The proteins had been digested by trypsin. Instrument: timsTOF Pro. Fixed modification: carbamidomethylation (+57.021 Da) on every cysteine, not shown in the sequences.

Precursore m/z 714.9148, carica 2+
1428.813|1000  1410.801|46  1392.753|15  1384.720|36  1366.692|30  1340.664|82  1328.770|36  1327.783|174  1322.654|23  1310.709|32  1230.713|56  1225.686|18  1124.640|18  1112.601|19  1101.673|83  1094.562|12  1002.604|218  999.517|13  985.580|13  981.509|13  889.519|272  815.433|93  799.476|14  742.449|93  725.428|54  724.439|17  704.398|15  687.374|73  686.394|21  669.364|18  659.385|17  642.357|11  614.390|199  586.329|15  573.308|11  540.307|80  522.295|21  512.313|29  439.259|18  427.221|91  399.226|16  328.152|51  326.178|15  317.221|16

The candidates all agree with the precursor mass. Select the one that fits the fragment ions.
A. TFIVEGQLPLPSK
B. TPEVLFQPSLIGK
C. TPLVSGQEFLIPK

The answer is B, TPEVLFQPSLIGK. b and y ions with a match: 1 for A, 15 for B and 2 for C.

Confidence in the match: 0.99
Fragment ions: 317.22 y3, 614.39 y6, 742.45 y7, 889.52 y8, 1002.60 y9, 1101.67 y10, 1230.71 y11, 328.15 b3, 427.22 b4, 540.31 b5, 687.37 b6, 815.43 b7, 999.52 b9, 1112.60 b10, 1225.69 b11, 724.44 y7-H2O, 725.43 y7-NH3, 985.58 y9-NH3, 522.30 b5-H2O, 669.36 b6-H2O, 981.51 b9-H2O, 399.23 a4, 512.31 a5, 1428.81 precursor, 439.26 internal PEVL, 586.33 internal PEVLF